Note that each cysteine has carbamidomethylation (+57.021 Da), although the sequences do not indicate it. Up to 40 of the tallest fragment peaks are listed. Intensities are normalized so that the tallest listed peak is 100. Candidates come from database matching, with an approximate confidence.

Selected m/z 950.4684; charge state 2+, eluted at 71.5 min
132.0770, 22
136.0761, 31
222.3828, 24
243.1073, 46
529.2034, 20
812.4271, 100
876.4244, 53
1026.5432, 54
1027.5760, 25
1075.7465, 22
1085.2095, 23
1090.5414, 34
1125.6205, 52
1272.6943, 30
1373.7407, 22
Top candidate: NQGYTFVTIPEM(+15.99)LNTR, tentative
Peak identities: 136.08 immonium Y, 243.11 b2, 812.43 y7-CH4SO, 876.42 y7, 1090.54 y9, 1125.62 y10-CH4SO, 1272.69 y11-CH4SO, 1373.74 y12-CH4SO

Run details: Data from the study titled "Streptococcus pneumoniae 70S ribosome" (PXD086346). Material from Streptococcus pneumoniae TIGR4 was analysed. Experimental condition: strain: TIGR4; material: purified 70S ribosome; genotype: wild type; extract: in-gel trypsin digest, three gel slices. Protein digestion was performed with trypsin. The peptides were measured on Q Exactive HF.